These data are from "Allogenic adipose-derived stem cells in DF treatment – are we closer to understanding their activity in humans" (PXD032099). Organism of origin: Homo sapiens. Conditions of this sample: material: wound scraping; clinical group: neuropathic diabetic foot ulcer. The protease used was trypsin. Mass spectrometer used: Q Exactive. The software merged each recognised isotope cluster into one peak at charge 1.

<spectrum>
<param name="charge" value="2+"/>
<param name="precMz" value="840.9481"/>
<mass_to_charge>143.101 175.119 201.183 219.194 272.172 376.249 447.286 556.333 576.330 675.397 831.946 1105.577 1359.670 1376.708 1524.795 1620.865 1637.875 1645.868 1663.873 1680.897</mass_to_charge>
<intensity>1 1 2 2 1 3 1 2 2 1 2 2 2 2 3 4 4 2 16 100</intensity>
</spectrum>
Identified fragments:
| m/z | ion |
|---|---|
| 175.119 | y1 +R |
| 272.172 | y2 +P |
| 556.333 | y4 +RQ |
| 1105.577 | y9 |
| 376.249 | b1 +[iTRAQ8plex]-A |
| 447.286 | b2 +A |
| 576.330 | b3 +E |
| 675.397 | b4 +V |
| 831.946 | prec-H2O^2+ |
| 1680.897 | prec |
Call: [iTRAQ8plex]-AAEVYGTERQPR - 0.90
Chemical formula: C65[13C]7H117N22[15N]O23
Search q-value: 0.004
Protein: Lactotransferrin (LTF, P02788)
Protein positions: 97-108
Observed mass: 1679.882 Da
Order not fixed by the main ion series: Y5-E8, R9-Q10